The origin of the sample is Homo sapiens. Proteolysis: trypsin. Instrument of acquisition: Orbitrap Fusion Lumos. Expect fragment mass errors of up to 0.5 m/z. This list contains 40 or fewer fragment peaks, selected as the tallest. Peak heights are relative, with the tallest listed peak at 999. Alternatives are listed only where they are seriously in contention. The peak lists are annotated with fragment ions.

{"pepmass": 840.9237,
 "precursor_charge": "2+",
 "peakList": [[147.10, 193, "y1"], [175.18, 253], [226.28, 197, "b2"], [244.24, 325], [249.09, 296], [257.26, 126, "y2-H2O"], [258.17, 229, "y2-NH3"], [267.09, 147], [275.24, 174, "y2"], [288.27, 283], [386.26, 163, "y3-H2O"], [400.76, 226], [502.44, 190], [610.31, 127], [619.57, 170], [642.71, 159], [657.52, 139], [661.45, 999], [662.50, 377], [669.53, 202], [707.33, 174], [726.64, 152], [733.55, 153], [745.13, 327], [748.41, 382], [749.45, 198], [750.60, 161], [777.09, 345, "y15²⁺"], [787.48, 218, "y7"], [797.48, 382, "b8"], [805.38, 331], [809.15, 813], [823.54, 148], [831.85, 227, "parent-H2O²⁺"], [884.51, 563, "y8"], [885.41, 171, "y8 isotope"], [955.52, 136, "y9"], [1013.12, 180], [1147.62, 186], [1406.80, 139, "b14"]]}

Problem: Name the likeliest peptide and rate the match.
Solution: KPPAM[+15.9949]GQAPPATNEQK
Confidence: 0.99